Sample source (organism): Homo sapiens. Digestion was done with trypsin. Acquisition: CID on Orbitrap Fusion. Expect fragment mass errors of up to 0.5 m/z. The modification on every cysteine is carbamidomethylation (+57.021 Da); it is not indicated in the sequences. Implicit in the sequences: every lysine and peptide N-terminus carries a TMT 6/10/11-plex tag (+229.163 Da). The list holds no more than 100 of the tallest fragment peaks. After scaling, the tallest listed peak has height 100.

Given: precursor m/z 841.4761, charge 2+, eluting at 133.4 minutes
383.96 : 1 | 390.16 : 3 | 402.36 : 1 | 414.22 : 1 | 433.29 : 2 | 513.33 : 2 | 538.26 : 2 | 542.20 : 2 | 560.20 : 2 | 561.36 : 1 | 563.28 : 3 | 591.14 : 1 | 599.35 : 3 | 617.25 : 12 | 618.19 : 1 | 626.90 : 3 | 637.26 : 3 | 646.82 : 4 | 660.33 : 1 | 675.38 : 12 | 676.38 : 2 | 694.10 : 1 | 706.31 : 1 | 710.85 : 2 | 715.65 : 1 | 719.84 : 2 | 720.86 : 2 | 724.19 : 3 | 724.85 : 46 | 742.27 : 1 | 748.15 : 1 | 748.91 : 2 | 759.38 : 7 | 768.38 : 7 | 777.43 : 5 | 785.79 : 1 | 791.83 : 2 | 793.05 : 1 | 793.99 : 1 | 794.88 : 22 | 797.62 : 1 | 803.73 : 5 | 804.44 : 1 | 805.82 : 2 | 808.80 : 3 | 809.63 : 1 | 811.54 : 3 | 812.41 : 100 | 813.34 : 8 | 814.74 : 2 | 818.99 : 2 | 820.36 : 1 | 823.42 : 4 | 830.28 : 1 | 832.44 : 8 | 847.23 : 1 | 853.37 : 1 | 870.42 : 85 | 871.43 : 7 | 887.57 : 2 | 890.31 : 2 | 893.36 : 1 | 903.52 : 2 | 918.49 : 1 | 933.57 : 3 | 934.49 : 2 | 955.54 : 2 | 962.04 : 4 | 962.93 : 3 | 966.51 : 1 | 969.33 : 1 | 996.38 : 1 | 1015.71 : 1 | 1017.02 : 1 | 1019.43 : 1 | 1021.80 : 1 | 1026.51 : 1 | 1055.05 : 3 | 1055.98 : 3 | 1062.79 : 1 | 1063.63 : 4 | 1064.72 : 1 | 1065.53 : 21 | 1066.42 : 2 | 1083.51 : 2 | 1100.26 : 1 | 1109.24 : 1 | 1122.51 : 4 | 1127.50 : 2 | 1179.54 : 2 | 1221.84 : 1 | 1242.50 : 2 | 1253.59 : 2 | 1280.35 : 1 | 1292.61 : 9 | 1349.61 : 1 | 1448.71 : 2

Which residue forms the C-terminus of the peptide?
It is glycine (G).

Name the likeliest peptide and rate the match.
1. AGAGLGGVPGVGGLGVSAG (prob. 0.99)

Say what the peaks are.
y5 (390.16), y7-18 (542.20), b5 (599.35), y8 (617.25), y8 isotope (618.19), b8 (812.41), b8 isotope (813.34), precursor-18^2 (832.44), y11 (870.42), y11 isotope (871.43), b11 (1065.53), b11 isotope (1066.42), y14 (1083.51), b12 (1122.51), b14 (1292.61)

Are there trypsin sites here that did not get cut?
No site was missed.

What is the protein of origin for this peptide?
Elastin (ELN, P15502), residues 108 to 126.

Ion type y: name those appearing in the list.
y5, y8, y11 and y14.